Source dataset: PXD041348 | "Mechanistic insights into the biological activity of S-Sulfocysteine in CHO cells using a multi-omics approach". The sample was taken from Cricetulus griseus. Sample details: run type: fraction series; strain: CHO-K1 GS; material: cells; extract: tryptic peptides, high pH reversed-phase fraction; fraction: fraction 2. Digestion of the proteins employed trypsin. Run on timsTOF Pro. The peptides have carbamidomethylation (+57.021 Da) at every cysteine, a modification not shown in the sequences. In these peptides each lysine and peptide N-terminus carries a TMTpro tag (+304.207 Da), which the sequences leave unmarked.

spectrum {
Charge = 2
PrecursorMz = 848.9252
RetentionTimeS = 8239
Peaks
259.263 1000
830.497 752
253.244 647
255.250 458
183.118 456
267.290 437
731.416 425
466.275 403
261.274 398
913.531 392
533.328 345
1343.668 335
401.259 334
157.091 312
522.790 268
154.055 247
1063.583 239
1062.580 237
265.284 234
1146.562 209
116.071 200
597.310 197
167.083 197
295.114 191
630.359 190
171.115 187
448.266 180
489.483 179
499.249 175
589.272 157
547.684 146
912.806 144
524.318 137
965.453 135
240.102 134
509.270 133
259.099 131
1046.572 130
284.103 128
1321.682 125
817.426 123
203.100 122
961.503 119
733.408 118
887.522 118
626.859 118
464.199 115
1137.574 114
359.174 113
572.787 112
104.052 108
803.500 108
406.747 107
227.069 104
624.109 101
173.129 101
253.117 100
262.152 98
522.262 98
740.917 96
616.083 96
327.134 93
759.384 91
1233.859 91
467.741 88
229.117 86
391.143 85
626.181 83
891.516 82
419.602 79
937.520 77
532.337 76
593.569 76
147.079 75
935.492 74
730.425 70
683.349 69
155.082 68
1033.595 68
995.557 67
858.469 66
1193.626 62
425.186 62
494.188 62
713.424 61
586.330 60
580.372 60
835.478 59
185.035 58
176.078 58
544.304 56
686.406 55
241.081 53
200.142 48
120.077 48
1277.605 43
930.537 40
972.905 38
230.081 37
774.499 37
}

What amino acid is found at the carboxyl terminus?
Glutamate [E].

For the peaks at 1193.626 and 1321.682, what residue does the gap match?
The two peaks differ by 128.056; this matches glutamine (Q), residue mass 128.059.

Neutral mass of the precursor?
1695.836 Da, where the mass equals 2 times (m/z − 1.00728).

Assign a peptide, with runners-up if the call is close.
IDPTVTMMQVEE, confident, 99%

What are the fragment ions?
immonium M: 104.052
b2: 533.328
b4-H2O: 713.424
b4: 731.416
b5: 830.497
b6-H2O: 913.531
b7: 1062.580
b7 13C: 1063.583
b8: 1193.626
b9: 1321.682

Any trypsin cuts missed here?
Count: 0.